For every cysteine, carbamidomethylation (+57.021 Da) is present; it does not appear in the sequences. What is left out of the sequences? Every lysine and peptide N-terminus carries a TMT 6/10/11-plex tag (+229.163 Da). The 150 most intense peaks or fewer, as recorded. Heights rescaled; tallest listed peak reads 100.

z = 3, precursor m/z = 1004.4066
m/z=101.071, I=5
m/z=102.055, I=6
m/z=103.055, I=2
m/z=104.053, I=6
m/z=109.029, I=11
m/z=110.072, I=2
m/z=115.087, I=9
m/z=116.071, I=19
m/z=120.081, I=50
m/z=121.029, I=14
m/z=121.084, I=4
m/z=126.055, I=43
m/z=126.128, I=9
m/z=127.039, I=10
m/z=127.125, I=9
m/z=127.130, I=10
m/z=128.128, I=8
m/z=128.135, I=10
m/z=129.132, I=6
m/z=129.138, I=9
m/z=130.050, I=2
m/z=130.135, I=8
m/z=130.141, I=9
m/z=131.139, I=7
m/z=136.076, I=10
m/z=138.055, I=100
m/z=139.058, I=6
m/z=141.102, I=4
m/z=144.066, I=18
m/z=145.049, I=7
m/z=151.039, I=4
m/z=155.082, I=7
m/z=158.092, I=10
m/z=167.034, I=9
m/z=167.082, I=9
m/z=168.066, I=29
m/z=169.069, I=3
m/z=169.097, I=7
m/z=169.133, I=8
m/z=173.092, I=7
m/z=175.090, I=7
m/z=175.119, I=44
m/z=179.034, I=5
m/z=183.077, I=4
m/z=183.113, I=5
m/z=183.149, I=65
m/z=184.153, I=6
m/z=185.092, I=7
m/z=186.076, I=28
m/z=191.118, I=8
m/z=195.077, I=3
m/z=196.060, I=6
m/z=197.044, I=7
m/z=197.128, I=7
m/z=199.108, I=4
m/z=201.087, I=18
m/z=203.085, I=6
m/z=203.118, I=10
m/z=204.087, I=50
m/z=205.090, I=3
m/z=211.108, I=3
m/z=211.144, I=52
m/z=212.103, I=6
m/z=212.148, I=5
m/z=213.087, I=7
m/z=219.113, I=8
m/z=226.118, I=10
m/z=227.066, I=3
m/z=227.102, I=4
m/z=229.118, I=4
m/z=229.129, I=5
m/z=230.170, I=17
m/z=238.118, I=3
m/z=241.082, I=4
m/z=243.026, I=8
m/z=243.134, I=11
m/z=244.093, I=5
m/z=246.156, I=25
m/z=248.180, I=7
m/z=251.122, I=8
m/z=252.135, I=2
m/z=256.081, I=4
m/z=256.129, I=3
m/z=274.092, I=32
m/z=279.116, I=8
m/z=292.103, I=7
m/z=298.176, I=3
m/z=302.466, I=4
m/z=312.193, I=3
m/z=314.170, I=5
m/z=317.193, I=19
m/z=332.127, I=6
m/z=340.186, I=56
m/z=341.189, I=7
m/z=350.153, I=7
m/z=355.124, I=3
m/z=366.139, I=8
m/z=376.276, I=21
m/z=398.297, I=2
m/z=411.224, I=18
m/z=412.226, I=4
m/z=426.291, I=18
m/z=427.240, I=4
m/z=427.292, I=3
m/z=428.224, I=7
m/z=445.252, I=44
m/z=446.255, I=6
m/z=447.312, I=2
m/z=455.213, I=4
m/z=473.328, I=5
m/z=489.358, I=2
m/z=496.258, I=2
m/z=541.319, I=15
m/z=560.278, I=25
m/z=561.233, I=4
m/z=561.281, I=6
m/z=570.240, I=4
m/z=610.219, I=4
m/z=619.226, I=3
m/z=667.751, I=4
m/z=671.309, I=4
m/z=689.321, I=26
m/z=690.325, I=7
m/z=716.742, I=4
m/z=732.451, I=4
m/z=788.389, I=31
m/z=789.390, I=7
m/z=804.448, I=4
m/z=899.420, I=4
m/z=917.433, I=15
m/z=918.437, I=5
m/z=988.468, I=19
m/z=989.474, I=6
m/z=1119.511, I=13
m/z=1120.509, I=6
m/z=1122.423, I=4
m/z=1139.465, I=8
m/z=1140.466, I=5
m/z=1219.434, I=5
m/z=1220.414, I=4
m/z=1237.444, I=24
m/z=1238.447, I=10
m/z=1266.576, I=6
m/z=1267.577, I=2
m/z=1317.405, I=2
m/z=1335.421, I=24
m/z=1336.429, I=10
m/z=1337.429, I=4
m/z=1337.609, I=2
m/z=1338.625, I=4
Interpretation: PVDS(ph)DS(ph)DDDPLEAFMAEVEDQAAR
Confidence: near certain
PTMs: phosphorylation on S4 and phosphorylation on S6
Elemental formula: C116[13C]4H186N29[15N]O54P2S
Share of listed intensity explained: 45%
Backbone bonds with an ion: 15 of 23
Protein: ATP-dependent RNA helicase DDX42 (DDX42, Q86XP3)
Taxon: Homo sapiens
Precursor neutral mass: 3010.198 Da
Residues whose order the peaks leave open: P1-V2, S4-D9, P10-E12
Fragment matches: int(PLE) (340.186); imm. F (120.081); y1 (175.119); y4 (445.252); y7 (788.389); y6 (689.321); y5 (560.278); y2 (246.156); b9 (1335.421); b9-H3PO4 (1237.444); y9 (988.468); y3 (317.193); b2 (426.291); int(PLEA) (411.224); tag ion (230.170); y8 (917.433); b3 (541.319); y10 (1119.511); tag reporter (128.135); y1-NH3 (158.092); tag reporter (127.130); b9-H3PO4 iso1 (1238.447); b9 iso1 (1336.429); tag reporter (126.128); tag reporter (129.138); tag reporter (127.125); tag reporter (130.141); tag reporter (128.128); tag reporter (130.135); y7 iso1 (789.390); int(PLE) iso1 (341.189); int(AFM) (350.153); tag reporter (131.139); y4-NH3 (428.224); y6 iso1 (690.325); imm. E (102.055); y10 iso1 (1120.509); tag reporter (129.132); imm. M (104.053); y9 iso1 (989.474); y5 iso1 (561.281); y4 iso1 (446.255); int(MAE) (332.127); y11 (1266.576); imm. Q (101.071); y2-NH3 (229.129); int(LEA) (314.170); y8 iso1 (918.437); int(PLEA) iso1 (412.226); int(DPLE) (455.213); b8-H3PO4 (1122.423); imm. F iso1 (121.084); y4-H2O (427.240); y8-H2O (899.420); b9 iso2 (1337.429); y6-H2O (671.309); b2 iso1 (427.292); y11 iso1 (1267.577); a2 (398.297); b9-H2O (1317.405); y12 (1337.609)

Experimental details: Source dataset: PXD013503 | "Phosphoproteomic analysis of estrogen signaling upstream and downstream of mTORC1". Material from Homo sapiens was analysed. Sample conditions: strain: MCF-7; material: cells; mixed conditions: estrogen; estrogen plus rapamycin. Note that the instrument was Q Exactive.